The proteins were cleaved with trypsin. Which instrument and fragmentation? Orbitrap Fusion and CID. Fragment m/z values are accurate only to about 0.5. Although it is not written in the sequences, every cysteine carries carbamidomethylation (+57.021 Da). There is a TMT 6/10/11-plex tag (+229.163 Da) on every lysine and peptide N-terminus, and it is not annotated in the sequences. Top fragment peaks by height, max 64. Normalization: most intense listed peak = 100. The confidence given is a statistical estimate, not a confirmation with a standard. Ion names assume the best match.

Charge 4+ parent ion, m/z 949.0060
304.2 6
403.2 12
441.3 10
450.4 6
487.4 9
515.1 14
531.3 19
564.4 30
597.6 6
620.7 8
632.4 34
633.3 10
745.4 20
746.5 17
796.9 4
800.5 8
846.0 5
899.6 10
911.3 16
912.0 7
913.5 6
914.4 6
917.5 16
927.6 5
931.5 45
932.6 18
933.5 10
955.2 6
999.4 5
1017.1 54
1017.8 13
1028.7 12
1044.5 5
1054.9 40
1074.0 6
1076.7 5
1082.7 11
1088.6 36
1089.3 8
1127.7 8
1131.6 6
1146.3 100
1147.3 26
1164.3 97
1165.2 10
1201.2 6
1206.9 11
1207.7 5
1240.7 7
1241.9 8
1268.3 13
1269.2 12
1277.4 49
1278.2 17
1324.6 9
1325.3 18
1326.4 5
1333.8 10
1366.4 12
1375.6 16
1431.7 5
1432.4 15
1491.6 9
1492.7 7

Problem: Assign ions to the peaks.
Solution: 304.2 [y2]; 403.2 [y3]; 487.4 [b3]; 515.1 [b8 2+]; 531.3 [y4]; 564.4 [b9 2+ or y9-H2O 2+]; 632.4 [y5]; 633.3 [y5 M+1]; 745.4 [y6]; 800.5 [b6]; 899.6 [b7 or b15 2+]; 913.5 [y7-H2O]; 931.5 [y7]; 932.6 [y7 M+1]; 1028.7 [b8]; 1044.5 [y8]; 1146.3 [b19 2+]; 1268.3 [b21 2+ or y21-H2O 2+]; 1277.4 [y21 2+]; 1324.6 [b22 2+ or y22-H2O 2+]; 1333.8 [y22 2+]; 1366.4 [b23-H2O 2+]; 1375.6 [b23 2+]; 1431.7 [b24 2+]

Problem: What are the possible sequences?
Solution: GSIPTDVEVLPTETEIHNEPFLTLWLTQVER [near certain]

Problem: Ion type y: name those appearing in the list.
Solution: y2, y3, y4, y5, y6, y7, y8, y21 and y22.

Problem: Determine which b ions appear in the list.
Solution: b3, b6, b8, b19, b23 and b24.

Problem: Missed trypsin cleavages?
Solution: There are none.